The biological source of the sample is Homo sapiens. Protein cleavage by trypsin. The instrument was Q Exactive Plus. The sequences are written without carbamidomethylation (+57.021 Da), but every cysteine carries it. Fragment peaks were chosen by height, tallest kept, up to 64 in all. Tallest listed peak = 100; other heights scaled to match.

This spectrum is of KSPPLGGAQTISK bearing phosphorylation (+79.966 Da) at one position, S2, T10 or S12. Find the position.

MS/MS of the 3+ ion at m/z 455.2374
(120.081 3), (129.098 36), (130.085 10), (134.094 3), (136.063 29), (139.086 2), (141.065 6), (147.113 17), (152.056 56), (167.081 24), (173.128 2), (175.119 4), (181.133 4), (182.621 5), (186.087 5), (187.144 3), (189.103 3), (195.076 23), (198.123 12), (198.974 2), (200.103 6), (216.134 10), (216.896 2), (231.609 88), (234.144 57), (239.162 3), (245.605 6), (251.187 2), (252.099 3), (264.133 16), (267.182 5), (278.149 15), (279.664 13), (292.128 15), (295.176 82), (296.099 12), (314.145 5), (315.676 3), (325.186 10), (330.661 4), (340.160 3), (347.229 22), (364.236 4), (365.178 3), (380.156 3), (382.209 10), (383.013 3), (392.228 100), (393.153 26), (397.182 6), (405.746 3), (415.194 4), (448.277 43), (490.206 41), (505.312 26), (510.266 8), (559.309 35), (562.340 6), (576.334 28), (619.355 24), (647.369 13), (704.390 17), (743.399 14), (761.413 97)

Site = S2; peptide = KS(+79.97)PPLGGAQTISK. The site that agrees with y4+ at 448.277, b4+ at 490.206 and y8+ at 761.413 is S2 and not T10. On the basis of y2+ at 234.144, y4+ at 448.277 and y8+ at 761.413, the site that fits is S2, not S12.

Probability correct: 99%
Fragment annotation: y1-NH3+ = 130.085 | y1+ = 147.113 | int GGA = 186.087 | b2-H3PO4+ = 198.123 | int AQ = 200.103 | y2-H2O+ = 216.134 | y2+ = 234.144 | b4++ = 245.605 | y5-H2O++ = 279.664 | b3-H3PO4+ = 295.176 | b2+ = 296.099 | int GGAQ = 314.145 | y6-NH3++ = 315.676 | int PLGG = 325.186 | b6++ = 330.661 | y3+ = 347.229 | b4-H3PO4+ = 392.228 | b3+ = 393.153 | y4+ = 448.277 | b4+ = 490.206 | b5-H3PO4+ = 505.312 | y5-NH3+ = 559.309 | b6-H3PO4+ = 562.340 | y5+ = 576.334 | b7-H3PO4+ = 619.355 | y6+ = 647.369 | y7+ = 704.390 | y8-H2O+ = 743.399 | y8+ = 761.413